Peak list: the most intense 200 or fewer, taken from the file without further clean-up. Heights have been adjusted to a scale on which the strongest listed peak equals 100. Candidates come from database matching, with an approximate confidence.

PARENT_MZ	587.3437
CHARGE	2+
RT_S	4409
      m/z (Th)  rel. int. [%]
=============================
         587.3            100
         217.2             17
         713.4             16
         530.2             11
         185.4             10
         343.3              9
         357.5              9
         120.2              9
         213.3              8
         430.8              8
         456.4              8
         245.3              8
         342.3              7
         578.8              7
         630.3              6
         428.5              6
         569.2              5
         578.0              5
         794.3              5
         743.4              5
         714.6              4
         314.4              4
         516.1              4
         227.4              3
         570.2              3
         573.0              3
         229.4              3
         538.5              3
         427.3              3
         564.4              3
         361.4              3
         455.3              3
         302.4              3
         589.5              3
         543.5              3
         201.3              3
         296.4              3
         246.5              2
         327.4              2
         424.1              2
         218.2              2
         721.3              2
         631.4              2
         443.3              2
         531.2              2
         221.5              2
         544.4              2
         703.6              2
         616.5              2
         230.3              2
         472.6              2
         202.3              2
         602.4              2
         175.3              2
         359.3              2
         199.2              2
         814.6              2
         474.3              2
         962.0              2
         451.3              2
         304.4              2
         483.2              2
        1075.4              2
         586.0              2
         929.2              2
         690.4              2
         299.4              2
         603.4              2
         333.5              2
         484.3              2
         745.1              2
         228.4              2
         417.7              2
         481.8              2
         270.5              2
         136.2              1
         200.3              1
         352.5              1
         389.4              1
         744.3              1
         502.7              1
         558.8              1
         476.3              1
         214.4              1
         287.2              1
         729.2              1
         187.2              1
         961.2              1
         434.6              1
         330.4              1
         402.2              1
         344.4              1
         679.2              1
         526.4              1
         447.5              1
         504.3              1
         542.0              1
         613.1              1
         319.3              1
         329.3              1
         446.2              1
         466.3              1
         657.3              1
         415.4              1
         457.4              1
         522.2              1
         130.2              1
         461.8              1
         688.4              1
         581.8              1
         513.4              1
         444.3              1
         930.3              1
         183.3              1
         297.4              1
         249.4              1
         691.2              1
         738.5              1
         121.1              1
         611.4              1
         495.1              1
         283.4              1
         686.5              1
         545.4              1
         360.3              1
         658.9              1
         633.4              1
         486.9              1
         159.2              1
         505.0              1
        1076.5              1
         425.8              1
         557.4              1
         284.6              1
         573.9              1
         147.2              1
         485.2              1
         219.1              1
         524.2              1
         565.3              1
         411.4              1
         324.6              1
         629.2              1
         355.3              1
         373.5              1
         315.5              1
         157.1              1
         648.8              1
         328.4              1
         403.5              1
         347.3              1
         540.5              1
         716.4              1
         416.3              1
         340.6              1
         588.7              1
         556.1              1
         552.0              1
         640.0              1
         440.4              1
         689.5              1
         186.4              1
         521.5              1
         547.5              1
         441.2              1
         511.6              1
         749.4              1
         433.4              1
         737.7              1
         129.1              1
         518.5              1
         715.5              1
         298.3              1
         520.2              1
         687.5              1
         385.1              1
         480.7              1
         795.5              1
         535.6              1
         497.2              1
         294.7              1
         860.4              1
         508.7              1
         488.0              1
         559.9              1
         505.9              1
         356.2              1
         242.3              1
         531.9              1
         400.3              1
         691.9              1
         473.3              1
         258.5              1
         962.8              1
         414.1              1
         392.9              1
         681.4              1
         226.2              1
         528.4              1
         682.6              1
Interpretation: LVTFPWAALR
How sure: almost certain
Modified residues: none | Mass error: +1.9 ppm | Explained intensity: 15% | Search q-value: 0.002 | Source protein: Leucine-rich repeat, immunoglobulin-like domain and transmembrane domain-containing protein 1 (Lrit1, Q8K099) | Organism: Mus musculus
Assigned peaks:
713.4 → y(6)
185.4 → a(2)
357.5 → y(6)++
120.2 → imm. F
213.3 → b(2)
578.8 → prec-H2O++
714.6 → y(6) 13C
314.4 → b(3)
296.4 → b(3)-H2O
443.3 → b(4)-H2O
616.5 → y(5)
175.3 → y(1)
359.3 → y(3)
159.2 → imm. W
433.4 → a(4)

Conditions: The study's record names Homo sapiens and Mus musculus. Recorded for this sample: genotype: Abca4-/-Rdh8-/- double knockout; material: retina. Digest: trypsin. Measured on Orbitrap Fusion Lumos (HCD). MS2 resolution: low (0.5 m/z tolerance).